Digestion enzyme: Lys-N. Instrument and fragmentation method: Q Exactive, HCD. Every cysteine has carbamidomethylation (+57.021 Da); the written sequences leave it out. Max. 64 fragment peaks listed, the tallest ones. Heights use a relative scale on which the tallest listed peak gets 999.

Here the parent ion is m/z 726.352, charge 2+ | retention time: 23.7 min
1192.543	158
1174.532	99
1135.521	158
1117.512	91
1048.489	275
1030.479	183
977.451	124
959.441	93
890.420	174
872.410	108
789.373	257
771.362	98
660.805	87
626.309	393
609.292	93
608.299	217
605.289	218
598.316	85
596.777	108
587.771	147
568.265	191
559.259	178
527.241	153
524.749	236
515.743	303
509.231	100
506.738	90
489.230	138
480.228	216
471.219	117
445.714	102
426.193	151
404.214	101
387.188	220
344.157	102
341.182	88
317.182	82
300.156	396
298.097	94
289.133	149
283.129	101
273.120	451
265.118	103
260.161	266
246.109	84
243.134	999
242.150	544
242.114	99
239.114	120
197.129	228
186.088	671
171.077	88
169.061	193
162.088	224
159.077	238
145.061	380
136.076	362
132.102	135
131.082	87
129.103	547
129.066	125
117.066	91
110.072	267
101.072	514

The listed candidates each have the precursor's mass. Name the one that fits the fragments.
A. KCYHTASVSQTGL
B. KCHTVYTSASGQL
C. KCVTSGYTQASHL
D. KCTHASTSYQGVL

The peptide is KCHTVYTSASGQL (B). b and y ions with a match: 3 for A, 20 for B, 3 for C and 4 for D.

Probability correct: 99%
Explained peaks:
- y(2)-17, 243.134
- int. GQ, 186.088
- y(2)-18, 242.150
- immonium Q, 101.072
- int. SGQ, 273.120
- y(3)-17, 300.156
- b(5), 626.309
- int. SG, 145.061
- immonium Y, 136.076
- b(9)-18(2+), 515.743
- b(9), 1048.489
- immonium H, 110.072
- y(2), 260.161
- b(6), 789.373
- int. SA, 159.077
- b(9)(2+), 524.749
- y(4)-17, 387.188
- b(5)-18, 608.299
- b(8)-18(2+), 480.228
- b(10)(2+), 568.265
- b(9)-18, 1030.479
- b(10)-18(2+), 559.259
- b(7), 890.420
- b(11), 1192.543
- b(10), 1135.521
- b(4), 527.241
- b(3), 426.193
- b(2), 289.133
- b(11)-18(2+), 587.771
- b(8)(2+), 489.230
- y(1), 132.102
- b(8), 977.451
- int. HT, 239.114
- b(11)(2+), 596.777
- b(7)-18, 872.410
- int. YT, 265.118
- b(7)(2+), 445.714
- int. ASGQ, 344.157
- y(4), 404.214
- b(4)-18, 509.231
- b(11)-18, 1174.532
- b(6)-18, 771.362
- int. CH, 298.097
- b(8)-18, 959.441
- b(10)-18, 1117.512
- int. SG-28, 117.066
- int. SA-28, 131.082
- b(12)(2+), 660.805
- a(5), 598.316
- int. SAS, 246.109
- y(3), 317.182